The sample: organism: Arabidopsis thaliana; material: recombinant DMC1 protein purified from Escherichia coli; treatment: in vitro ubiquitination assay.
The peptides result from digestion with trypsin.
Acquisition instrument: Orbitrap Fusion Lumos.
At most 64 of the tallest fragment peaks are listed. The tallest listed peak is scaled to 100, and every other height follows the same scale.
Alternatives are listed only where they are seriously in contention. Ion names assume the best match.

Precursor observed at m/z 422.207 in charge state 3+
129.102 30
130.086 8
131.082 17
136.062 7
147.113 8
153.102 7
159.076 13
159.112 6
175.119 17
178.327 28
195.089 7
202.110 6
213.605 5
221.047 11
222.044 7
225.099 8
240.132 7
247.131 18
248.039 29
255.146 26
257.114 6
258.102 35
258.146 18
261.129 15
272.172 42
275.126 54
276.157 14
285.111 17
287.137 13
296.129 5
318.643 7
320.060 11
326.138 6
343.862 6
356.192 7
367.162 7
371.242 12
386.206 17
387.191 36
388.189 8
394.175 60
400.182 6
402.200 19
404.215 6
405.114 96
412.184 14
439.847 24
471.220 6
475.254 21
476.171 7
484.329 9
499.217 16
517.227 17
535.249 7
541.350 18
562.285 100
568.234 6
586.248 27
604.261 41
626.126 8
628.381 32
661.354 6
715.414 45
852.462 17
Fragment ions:
m/z 147.113: y1
m/z 276.157: y2
m/z 404.215: y3
m/z 475.254: y4
m/z 562.285: y5
m/z 661.354: y6
m/z 402.200: b4
m/z 517.227: b5
m/z 604.261: b6
m/z 129.102: y1-H2O
m/z 130.086: y1-NH3
m/z 258.146: y2-H2O
m/z 386.206: y3-H2O
m/z 387.191: y3-NH3
m/z 499.217: b5-H2O
m/z 586.248: b6-H2O
m/z 287.137: int. SAQ
Top candidate: KSADDSVSAQEK
Estimated confidence: 0.99
Mods: none; Monoisotopic mass: 1263.5943 Da; Observed mass: 1263.599 Da